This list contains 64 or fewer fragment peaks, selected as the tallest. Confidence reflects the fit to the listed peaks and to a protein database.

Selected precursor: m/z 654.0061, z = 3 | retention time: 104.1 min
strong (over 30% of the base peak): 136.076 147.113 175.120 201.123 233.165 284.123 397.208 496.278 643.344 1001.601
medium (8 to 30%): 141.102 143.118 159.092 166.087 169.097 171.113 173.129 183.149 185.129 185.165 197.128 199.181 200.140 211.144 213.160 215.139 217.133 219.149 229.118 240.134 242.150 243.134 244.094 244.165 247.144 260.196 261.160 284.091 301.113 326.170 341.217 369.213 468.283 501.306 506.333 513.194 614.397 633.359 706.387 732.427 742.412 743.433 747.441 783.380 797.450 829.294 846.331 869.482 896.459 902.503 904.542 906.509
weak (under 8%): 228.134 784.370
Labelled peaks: 1001.601 is y9, 147.113 is y1, 829.294 is b8-NH3, 260.196 is y2, 513.194 is b5-H2O, 501.306 is y9^2+, 846.331 is b8, 506.333 is y4, 284.091 is b3-H2O, 904.542 is y8
Plausible peptides: {"EGDQTSNNIPADIVFVLK": 0.90}
Mods: none
Precursor error: +0.8 ppm
Species: Homo sapiens
Measured neutral mass: 1958.996 Da

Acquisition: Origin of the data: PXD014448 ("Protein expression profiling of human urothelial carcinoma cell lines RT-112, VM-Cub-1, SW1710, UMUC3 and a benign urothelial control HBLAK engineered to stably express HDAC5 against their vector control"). Organism of origin: Homo sapiens. Conditions of this sample: strain: UM-UC-3; material: cultured cells; genotype: HDAC5 overexpression (lentiviral); health: urothelial carcinoma; medium: DMEM GlutaMAX with 10% fetal calf serum. The digest was prepared with trypsin. The instrument was Q Exactive, and the fragmentation method was HCD.